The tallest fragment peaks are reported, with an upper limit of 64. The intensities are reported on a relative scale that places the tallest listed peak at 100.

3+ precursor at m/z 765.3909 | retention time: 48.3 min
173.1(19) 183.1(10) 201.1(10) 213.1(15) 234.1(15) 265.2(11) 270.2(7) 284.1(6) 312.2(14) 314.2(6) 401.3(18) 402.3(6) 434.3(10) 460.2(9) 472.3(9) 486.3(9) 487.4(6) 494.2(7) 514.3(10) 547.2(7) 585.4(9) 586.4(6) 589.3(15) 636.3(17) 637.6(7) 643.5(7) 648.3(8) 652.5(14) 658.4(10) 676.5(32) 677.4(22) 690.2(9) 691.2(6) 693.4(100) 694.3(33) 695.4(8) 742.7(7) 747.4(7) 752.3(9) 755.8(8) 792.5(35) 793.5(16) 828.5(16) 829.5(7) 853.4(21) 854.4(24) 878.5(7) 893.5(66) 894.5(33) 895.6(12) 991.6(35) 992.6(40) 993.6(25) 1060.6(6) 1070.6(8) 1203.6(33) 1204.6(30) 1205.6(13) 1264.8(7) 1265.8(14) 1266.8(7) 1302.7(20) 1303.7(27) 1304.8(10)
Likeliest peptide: IGVMIAGGEYPDVVTVGSDTVSK
Match probability: 99%
Mass error: -0.1 ppm; Share of listed intensity explained: 62%; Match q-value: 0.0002; Taxon: Ruminiclostridium cellulolyticum; Observed mass: 2293.151 Da
Fragment matches:
173.1(19) [?] 183.1(10) [?] 201.1(10) [?] 213.1(15) [?] 234.1(15) [y2+] 265.2(11) [?] 270.2(7) [b3+] 284.1(6) [?] 312.2(14) [?] 314.2(6) [?] 401.3(18) [b4+] 402.3(6) [b4+ isotope] 434.3(10) [y4+] 460.2(9) [?] 472.3(9) [?] 486.3(9) [?] 487.4(6) [?] 494.2(7) [?] 514.3(10) [b5+] 547.2(7) [?] 585.4(9) [b6+] 586.4(6) [?] 589.3(15) [?] 636.3(17) [y6+] 637.6(7) [?] 643.5(7) [?] 648.3(8) [?] 652.5(14) [y13++] 658.4(10) [?] 676.5(32) [?] 677.4(22) [?] 690.2(9) [?] 691.2(6) [?] 693.4(100) [y7+] 694.3(33) [y7+ isotope] 695.4(8) [?] 742.7(7) [?] 747.4(7) [?] 752.3(9) [b15++] 755.8(8) [?] 792.5(35) [y8+] 793.5(16) [y8+ isotope] 828.5(16) [b9+] 829.5(7) [b9+ isotope] 853.4(21) [?] 854.4(24) [?] 878.5(7) [?] 893.5(66) [y9+] 894.5(33) [y9+ isotope] 895.6(12) [?] 991.6(35) [b10+] 992.6(40) [y10+] 993.6(25) [y10+ isotope] 1060.6(6) [?] 1070.6(8) [b11-H2O+] 1203.6(33) [b12+] 1204.6(30) [b12+ isotope] 1205.6(13) [?] 1264.8(7) [?] 1265.8(14) [?] 1266.8(7) [?] 1302.7(20) [b13+] 1303.7(27) [y13+] 1304.8(10) [y13+ isotope]

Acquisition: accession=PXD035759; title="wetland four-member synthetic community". Experimental condition: organism: Ruminiclostridium cellulolyticum + Desulfovibrio vulgaris + Methanospirillum hungatei + Methanosaeta concilii; strain: H10 + Hildenborough + JF-1 + GP6; material: cells (quad-culture cell pellet); medium: modified VM medium with 10 g/L cellulose. Protein cleavage by trypsin. Spectra from LTQ Orbitrap Elite, fragmentation method HCD. MS2 resolution: low (0.5 m/z tolerance).